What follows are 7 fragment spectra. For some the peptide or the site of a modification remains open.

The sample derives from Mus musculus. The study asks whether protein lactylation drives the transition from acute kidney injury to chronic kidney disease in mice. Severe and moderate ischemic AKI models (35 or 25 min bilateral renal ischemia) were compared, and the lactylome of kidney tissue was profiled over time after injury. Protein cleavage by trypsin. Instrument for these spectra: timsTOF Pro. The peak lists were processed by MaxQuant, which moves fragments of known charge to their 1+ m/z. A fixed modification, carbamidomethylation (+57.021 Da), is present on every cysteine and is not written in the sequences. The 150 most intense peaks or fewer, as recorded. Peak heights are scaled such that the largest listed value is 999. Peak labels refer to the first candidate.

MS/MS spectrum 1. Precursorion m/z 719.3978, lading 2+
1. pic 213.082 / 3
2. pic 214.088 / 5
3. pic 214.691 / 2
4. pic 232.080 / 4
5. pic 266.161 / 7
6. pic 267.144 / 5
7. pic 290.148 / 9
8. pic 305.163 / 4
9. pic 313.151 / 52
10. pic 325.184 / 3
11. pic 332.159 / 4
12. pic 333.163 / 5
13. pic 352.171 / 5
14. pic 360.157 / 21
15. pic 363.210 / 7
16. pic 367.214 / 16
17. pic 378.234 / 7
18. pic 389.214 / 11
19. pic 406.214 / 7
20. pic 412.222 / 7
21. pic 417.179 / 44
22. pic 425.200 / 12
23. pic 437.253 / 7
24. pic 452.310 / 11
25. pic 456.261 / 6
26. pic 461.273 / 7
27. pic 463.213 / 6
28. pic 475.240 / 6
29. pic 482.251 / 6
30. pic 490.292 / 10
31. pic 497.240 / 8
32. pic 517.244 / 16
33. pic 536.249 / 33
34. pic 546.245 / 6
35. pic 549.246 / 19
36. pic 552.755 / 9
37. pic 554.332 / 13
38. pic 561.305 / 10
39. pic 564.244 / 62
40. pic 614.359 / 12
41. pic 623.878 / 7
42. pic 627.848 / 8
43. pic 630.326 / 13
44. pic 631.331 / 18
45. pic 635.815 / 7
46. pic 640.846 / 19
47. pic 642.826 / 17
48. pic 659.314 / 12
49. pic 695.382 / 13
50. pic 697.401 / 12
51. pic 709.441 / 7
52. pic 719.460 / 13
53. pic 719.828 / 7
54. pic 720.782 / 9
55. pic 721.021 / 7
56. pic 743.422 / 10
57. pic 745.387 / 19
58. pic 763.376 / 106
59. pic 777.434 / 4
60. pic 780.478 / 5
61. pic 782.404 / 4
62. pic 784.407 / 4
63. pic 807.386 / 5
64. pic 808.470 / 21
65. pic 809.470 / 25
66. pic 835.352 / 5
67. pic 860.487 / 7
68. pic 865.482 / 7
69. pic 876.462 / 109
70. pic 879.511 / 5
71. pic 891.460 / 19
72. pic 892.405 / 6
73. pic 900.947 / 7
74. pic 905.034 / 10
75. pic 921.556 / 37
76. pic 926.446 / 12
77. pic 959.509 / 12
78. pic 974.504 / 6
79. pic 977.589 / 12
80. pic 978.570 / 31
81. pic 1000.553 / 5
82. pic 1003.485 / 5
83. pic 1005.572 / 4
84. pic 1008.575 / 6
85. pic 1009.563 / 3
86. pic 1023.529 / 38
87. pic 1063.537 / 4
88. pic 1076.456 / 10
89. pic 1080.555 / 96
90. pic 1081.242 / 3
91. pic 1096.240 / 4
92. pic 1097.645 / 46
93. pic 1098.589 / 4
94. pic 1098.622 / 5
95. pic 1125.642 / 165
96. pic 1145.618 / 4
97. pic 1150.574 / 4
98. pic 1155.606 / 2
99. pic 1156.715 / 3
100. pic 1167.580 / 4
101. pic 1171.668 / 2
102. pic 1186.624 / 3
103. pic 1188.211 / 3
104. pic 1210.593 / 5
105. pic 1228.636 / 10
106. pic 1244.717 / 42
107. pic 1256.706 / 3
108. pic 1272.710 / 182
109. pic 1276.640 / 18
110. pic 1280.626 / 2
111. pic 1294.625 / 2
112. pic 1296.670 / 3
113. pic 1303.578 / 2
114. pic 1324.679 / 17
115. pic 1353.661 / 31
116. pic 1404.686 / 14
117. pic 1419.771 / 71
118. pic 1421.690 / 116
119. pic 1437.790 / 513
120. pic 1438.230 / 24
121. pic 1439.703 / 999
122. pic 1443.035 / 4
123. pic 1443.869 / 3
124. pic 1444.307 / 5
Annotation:
mz,ion
1437.790,prec
1272.710,b11
1125.642,b10
313.151,y2
1097.645,a10
1244.717,a11
921.556,b8
978.570,b9
808.470,b7
517.244,y4
367.214,b3
695.382,b6
630.326,y5
743.422,y6
627.848,b11-H2O(2+)
461.273,b8(2+)
266.161,b2
406.214,b4-H2O
1155.606,y10-NH3
Best hit: KHTGGK(hib)ILGFFF (confidence 90%)

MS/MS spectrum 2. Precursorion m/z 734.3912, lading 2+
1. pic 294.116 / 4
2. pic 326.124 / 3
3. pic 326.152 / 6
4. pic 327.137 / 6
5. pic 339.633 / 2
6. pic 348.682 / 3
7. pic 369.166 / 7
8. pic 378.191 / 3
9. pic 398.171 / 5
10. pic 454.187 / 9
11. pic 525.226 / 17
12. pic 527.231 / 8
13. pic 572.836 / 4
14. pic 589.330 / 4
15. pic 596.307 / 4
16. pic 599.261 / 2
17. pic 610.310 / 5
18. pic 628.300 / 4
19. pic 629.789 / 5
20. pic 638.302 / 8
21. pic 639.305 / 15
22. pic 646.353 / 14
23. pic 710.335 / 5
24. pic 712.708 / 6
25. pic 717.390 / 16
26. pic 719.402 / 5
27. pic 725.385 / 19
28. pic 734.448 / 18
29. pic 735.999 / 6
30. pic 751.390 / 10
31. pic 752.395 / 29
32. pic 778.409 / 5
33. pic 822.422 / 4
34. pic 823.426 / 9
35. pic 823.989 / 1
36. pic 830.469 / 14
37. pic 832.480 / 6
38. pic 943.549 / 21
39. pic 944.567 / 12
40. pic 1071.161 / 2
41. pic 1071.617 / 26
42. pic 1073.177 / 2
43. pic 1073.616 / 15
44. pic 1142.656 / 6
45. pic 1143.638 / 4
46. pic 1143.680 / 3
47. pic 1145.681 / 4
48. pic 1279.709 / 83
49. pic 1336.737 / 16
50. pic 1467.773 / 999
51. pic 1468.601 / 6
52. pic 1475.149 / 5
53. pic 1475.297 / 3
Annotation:
mz,ion
1467.773,prec
1279.709,y14
1071.617,y12
943.549,y10
725.385,prec-H2O(2+)
525.226,b6
1336.737,y15
717.390,y8
646.353,y7
830.469,y9
751.390,b8
454.187,b5
638.302,b7
1142.656,y13
610.310,a7
589.330,y6
822.422,b9
326.124,b3
Best hit: MGHAGAIIAGGK(lac)GGAK (confidence 35%)

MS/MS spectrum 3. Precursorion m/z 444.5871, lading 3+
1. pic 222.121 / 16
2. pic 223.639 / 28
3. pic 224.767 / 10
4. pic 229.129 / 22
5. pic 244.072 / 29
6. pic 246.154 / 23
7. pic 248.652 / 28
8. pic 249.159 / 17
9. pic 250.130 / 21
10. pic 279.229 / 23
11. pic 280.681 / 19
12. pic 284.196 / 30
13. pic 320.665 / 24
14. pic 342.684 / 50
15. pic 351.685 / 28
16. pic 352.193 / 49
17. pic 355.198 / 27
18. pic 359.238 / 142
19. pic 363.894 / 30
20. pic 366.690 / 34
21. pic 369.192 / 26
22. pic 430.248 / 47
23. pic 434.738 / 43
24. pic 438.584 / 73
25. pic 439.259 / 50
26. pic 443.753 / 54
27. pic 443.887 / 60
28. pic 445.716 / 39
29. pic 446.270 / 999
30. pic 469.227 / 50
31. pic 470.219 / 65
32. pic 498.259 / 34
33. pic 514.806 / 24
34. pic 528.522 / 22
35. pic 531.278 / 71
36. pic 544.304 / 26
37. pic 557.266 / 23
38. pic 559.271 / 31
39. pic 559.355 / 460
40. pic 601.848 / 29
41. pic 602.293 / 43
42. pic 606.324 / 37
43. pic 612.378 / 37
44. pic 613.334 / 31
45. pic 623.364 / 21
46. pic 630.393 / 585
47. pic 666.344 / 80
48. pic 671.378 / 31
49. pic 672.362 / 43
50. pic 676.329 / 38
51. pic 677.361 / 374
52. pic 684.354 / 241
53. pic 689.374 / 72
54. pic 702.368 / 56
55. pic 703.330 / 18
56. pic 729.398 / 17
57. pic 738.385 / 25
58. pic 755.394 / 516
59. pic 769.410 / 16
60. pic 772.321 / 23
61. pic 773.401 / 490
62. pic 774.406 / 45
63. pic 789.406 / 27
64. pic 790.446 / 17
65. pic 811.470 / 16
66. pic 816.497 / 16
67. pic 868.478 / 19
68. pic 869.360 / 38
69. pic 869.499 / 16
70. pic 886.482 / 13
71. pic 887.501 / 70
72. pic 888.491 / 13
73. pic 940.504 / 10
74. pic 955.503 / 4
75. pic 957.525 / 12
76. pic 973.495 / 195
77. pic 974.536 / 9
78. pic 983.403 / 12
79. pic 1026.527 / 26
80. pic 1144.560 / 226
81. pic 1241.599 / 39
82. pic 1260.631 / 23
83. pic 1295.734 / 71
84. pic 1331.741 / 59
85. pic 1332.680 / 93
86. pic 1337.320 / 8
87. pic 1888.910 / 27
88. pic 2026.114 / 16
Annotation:
mz,ion
446.270,y4
630.393,y6
755.394,b6-H2O
773.401,b6
559.355,y5
684.354,b5-H2O
359.238,y3
438.584,prec-H2O(3+)
470.219,b4-H2O
1331.741,prec
702.368,b5
342.684,b5-H2O(2+)
774.406,b6 iso1
434.738,b7-H2O(2+)
612.378,y6-H2O
601.848,y10(2+)
223.639,y4(2+)
351.685,b5(2+)
246.154,y2
229.129,y2-NH3
868.478,b7-H2O
886.482,b7
955.503,b8-H2O
Best hit: EKETK(hib)ALSLAR (confidence 90%)

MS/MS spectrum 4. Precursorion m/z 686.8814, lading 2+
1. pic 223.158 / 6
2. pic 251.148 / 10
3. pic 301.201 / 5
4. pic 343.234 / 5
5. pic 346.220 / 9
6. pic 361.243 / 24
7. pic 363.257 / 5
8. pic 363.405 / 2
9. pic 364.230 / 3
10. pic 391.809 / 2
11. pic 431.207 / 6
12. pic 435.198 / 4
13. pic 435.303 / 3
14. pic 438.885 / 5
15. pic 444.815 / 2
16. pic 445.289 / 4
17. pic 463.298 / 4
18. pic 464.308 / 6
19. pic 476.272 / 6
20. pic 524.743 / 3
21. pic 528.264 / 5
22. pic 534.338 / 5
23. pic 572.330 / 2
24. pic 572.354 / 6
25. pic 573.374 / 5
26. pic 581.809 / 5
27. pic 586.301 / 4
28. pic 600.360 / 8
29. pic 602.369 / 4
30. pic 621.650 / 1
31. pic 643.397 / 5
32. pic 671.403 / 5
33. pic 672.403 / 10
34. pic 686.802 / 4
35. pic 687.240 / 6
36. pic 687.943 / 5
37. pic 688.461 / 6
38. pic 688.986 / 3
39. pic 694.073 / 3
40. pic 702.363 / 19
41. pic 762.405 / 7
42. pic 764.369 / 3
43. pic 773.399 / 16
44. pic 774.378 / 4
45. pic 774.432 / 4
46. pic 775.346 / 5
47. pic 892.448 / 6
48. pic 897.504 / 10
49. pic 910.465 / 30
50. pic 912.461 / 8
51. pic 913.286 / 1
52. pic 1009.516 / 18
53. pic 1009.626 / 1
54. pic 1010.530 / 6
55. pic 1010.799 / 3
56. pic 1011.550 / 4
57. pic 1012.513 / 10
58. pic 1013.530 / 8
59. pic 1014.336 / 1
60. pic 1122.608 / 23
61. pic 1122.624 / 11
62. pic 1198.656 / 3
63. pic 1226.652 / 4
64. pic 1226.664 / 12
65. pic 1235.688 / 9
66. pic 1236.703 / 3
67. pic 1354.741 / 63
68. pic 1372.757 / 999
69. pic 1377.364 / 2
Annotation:
mz,ion
1372.757,prec
910.465,y7
361.243,y2
1122.608,y9
702.363,y5
1009.516,y8
773.399,y6
1012.513,b9
251.148,b2
1235.688,y10
346.220,b3-H2O
600.360,b5
892.448,y7-H2O
476.272,y3
671.403,b6
643.397,a6
343.234,y2-H2O
445.289,b4-H2O
463.298,b4
1226.652,b10
364.230,b3
435.303,a4
1198.656,a10
Best hit: HLLVHAPEDK(hib)K (confidence 35%)

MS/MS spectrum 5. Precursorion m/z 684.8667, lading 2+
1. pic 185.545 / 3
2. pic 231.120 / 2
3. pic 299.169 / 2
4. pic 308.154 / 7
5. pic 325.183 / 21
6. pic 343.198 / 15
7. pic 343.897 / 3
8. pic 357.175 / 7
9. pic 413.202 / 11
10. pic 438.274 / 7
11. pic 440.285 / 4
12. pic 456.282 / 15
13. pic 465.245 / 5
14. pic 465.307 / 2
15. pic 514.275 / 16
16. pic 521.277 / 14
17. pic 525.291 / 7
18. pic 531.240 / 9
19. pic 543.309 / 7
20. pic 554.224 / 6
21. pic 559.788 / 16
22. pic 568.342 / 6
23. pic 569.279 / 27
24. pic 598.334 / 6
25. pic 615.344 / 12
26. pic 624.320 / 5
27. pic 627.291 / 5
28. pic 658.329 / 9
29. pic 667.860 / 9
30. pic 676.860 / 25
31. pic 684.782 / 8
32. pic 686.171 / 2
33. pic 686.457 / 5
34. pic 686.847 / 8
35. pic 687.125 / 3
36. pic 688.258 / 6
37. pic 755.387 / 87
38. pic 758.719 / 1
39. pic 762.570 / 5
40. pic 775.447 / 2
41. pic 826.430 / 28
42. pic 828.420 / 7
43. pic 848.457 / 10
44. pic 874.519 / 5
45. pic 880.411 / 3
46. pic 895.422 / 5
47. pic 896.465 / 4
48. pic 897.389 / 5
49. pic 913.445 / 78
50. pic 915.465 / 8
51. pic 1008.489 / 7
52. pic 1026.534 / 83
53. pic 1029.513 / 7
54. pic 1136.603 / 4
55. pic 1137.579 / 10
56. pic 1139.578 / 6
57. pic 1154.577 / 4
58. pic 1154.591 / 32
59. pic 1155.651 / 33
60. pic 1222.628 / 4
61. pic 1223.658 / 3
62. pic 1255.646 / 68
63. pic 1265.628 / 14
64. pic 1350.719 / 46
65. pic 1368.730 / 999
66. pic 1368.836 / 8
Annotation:
mz,ion
1368.730,prec
755.387,y5
1026.534,y8
913.445,y7
1255.646,y10
1154.591,y9
826.430,y6
569.279,y9-NH3(2+)
325.183,b3-H2O
343.198,b3
456.282,b4
521.277,y3
1137.579,y9-NH3
848.457,b8
658.329,y4
1008.489,b9
543.309,b5
438.274,b4-H2O
1136.603,y9-H2O
1222.628,b10
Best hit: ITQLSAPHCK(hib)K (confidence 90%)

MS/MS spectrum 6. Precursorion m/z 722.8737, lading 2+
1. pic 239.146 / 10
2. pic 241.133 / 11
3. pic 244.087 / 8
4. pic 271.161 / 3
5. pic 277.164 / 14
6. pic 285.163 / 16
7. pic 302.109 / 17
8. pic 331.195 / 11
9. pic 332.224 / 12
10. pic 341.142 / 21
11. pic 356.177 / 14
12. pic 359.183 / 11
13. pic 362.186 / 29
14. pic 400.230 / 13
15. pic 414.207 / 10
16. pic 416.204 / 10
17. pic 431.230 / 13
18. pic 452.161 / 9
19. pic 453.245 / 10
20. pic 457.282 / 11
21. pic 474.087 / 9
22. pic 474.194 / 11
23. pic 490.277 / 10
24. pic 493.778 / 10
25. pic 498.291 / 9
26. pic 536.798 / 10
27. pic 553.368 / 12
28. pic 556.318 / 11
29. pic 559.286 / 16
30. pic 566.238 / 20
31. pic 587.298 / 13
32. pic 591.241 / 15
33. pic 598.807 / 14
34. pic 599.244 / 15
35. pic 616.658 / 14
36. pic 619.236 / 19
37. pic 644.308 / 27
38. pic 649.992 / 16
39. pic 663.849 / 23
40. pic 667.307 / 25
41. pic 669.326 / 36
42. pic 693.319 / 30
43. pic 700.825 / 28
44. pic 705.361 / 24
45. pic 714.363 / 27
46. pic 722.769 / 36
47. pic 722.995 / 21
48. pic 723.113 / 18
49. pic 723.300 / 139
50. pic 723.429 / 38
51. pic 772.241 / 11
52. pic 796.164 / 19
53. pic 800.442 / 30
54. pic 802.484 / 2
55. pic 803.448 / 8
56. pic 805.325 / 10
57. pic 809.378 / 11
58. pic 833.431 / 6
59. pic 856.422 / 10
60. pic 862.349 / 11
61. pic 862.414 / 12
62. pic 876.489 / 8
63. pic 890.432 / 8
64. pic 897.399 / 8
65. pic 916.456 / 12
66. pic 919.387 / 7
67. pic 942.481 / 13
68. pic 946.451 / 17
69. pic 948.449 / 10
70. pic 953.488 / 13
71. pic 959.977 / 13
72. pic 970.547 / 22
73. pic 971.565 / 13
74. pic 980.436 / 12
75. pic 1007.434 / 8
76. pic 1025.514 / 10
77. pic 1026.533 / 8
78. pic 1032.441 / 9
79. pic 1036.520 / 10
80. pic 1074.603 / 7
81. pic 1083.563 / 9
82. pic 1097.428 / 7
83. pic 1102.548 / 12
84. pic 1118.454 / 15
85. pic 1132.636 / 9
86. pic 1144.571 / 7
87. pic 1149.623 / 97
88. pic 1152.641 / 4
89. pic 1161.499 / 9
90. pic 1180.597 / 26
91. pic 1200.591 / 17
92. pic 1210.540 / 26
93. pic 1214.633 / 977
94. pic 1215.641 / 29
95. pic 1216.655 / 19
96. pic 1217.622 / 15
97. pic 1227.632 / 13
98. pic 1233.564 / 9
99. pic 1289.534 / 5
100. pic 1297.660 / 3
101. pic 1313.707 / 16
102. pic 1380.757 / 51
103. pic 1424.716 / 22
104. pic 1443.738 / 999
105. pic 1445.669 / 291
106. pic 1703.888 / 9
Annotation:
mz,ion
1443.738,prec
1214.633,y9
800.442,y5
1215.641,y9 iso1
644.308,b6
970.547,y7
559.286,y8(2+)
400.230,y3
474.194,b4
Best hit: TQPM(ox)GLWK(hib)QPR as its M+1 isotope (confidence 85%)

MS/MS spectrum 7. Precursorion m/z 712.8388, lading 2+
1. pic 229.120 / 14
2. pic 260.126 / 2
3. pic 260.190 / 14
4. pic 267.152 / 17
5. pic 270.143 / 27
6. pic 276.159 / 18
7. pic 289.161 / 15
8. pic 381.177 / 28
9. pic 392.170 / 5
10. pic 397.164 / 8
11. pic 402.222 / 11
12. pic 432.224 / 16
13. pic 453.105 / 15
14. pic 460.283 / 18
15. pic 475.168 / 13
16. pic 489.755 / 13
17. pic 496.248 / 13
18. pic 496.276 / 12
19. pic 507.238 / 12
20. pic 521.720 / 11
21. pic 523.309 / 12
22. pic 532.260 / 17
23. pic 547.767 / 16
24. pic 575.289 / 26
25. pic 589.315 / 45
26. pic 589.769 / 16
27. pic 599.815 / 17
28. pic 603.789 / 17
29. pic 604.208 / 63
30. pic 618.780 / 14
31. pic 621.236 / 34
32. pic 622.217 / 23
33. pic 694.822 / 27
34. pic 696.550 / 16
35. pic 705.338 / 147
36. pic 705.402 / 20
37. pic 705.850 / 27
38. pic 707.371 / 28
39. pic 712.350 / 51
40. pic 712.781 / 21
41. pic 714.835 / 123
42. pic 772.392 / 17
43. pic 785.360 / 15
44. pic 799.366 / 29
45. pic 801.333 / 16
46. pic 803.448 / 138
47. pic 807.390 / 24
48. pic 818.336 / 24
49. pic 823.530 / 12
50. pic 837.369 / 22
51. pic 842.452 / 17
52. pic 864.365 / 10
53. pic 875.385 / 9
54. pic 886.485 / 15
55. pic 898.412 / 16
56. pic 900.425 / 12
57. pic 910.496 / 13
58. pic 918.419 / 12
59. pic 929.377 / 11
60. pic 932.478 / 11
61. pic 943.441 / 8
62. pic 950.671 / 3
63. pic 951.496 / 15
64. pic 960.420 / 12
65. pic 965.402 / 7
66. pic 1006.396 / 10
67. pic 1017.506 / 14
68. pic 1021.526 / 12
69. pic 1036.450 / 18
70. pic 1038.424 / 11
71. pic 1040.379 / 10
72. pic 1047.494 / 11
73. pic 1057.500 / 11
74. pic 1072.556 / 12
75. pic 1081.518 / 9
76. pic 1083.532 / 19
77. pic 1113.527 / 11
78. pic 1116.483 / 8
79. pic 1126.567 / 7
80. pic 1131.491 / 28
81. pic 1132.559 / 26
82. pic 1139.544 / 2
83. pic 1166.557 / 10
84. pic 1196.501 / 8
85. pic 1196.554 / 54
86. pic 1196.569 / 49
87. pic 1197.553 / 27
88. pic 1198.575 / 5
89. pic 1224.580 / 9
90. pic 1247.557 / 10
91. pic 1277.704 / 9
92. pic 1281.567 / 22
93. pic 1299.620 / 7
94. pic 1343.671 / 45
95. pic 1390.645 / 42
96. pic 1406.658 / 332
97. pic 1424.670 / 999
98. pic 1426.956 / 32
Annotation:
mz,ion
1424.670,prec
803.448,y6
604.208,b5-H2O
1196.554,y9
589.315,y5
1131.491,b9-H2O
1197.553,y9 iso1
1132.559,y9-CH4SO
818.336,b6-H2O
622.217,b5
1036.450,b8
276.159,y2
460.283,y4
532.260,y8-H2O(2+)
589.769,y9-H2O(2+)
886.485,y7-CH4SO
229.120,b2
932.478,y7-H2O
402.222,y6(2+)
1081.518,y8
965.402,b7
Best hit: EVDMM(ox)K(hib)EALEK (confidence 80%) / EVDM(ox)MK(hib)EALEK (confidence 10%)
The fragments leave the site open.